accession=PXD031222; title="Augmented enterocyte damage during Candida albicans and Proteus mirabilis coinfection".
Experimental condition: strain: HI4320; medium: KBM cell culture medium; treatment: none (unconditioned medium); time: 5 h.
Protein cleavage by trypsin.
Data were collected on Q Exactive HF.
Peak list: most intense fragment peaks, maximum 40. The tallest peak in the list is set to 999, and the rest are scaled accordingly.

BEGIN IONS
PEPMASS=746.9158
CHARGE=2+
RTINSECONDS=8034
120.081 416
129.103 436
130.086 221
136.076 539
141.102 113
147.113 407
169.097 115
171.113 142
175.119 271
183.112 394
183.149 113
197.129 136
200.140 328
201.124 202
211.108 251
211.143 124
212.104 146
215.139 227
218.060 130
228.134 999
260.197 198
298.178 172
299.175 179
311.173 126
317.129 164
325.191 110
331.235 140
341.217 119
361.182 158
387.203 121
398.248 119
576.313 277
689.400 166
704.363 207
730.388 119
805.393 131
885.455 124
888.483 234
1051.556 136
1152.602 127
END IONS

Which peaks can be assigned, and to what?
147.113 = y1 | 260.197 = y2 | 576.313 = y5 | 689.400 = y6 | 888.483 = y8 | 1051.556 = y9 | 1152.602 = y10 | 228.134 = b2 | 341.217 = b3 | 129.103 = y1-H2O | 130.086 = y1-NH3 | 211.108 = b2-NH3 | 200.140 = a2 | 171.113 = internal-IG | 197.129 = internal-LT-H2O | 215.139 = internal-LT | 218.060 = internal-GC(cam) | 317.129 = internal-GC(cam)V | 136.076 = Imm-Y

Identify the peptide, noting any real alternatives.
LNLTYAQIGC(cam)VLK
Estimated confidence: 99%

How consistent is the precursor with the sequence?
Using the theoretical m/z of 746.9132, one obtains an error of +3.4 ppm.

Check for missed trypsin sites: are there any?
No missed cleavages.